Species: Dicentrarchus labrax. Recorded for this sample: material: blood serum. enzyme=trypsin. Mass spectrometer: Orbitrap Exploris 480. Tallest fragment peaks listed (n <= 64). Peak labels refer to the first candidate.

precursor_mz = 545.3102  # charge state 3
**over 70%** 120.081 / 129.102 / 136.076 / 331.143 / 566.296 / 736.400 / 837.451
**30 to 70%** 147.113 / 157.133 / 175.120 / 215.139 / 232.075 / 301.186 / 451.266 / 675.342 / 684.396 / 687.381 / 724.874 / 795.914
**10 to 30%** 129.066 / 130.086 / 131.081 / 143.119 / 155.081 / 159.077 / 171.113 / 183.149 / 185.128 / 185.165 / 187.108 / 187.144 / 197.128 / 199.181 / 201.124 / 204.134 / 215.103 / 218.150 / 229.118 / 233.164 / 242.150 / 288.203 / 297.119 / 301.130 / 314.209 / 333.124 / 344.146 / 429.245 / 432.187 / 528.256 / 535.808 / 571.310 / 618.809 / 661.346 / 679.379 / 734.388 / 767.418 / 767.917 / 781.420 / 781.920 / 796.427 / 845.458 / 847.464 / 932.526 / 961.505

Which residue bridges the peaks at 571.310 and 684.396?
The gap is 113.086, which matches leucine or isoleucine (L/I), residue mass 113.084.

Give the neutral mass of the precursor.
1632.909 Da, i.e. (m/z − 1.00728) × 3.

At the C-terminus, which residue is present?
R (arginine).

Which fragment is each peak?
175.120: y1
451.266: y3
566.296: y4
679.379: y5
736.400: y6
837.451: y7
571.310: b5
684.396: b6
932.526: y8-18
344.146: int(DVE)
136.076: imm. Y

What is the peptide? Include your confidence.
VKDVEILTGLDLYR (0.99)

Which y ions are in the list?
y1, y3, y4, y5, y6 and y7.

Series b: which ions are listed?
b5 and b6.